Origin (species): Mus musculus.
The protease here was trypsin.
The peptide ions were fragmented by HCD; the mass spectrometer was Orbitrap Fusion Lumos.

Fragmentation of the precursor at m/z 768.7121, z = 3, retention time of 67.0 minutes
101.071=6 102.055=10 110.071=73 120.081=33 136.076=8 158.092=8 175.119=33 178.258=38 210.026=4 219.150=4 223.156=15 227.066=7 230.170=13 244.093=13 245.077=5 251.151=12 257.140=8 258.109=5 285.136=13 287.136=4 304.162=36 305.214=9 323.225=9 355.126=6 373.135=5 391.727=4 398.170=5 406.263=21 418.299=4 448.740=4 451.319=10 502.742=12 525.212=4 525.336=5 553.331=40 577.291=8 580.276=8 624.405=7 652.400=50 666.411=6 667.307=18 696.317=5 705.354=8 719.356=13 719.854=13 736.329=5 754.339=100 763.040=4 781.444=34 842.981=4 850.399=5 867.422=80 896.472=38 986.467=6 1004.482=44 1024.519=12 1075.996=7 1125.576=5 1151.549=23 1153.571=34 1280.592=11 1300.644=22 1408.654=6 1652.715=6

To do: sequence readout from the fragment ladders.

Precursor m/z = 768.7121, charge = 3+, neutral mass = 2303.114 Da.

Starting from water plus a proton (19.018), the y series reads from the C-terminus:
y1 175.119: +156.101 = R
y2 304.162: +129.043 = E
y4 580.276: +276.114 = possibly E + F
y5 667.307: +87.031 = S
y6 754.339: +87.032 = S
y7 867.422: +113.083 = L/I
y8 1004.482: +137.060 = H
y9 1151.549: +147.067 = F
y10 1280.592: +129.043 = E
y11 1408.654: +128.062 = Q
y13 1652.715: +244.061 = possibly D + E
What remains between the final y ion and the whole peptide (MH+)? 651.41 = unidentified residues

b ions: N-terminus first, starting mass one proton (1.007):
b1 406.263: +405.256 = T with the terminal +304.21
b2 553.331: +147.068 = F
b3 652.400: +99.069 = V
b4 781.444: +129.044 = E
b5 896.472: +115.028 = D
b7 1153.571: +257.099 = possibly A + W, or C(+57.02) + P, or E + Q
b8 1300.644: +147.073 = F

These singly charged ions give only part of the sequence: [+304.2071]-TFVEDQEFHLSS<gap 276.114>ER. Read L as L or I.

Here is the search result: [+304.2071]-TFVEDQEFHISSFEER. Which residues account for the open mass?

276.114 = FE (calculated 276.111)
The whole peptide comes to 2303.103 Da, against 2303.114 measured.

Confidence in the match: 99%
Peak identities: 175.119 = y1, 304.162 = y2, 580.276 = y4, 667.307 = y5, 754.339 = y6, 867.422 = y7, 1004.482 = y8, 502.742 = y8^2, 1151.549 = y9, 1280.592 = y10, 1408.654 = y11, 1652.715 = y13, 406.263 = b1, 553.331 = b2, 652.400 = b3, 781.444 = b4, 896.472 = b5, 1153.571 = b7, 1300.644 = b8, 719.356 = b9^2, 158.092 = y1-17, 287.136 = y2-17, 736.329 = y6-18, 850.399 = y7-17, 986.467 = y8-18, 696.317 = y11-17^2, 525.336 = a2, 624.405 = a3, 1125.576 = a7, 763.040 = precursor-17^3, 223.156 = internal-HI-28, 227.066 = internal-ED-18, 244.093 = internal-DQ, 245.077 = internal-ED, 251.151 = internal-HI, 257.140 = internal-FH-28, 258.109 = internal-QE, 285.136 = internal-FH, 355.126 = internal-EDQ-18, 373.135 = internal-EDQ, 101.071 = imm(Q), 102.055 = imm(E), 110.071 = imm(H), 120.081 = imm(F), 305.214 = cleaved tag, 719.854 = b9^2 iso1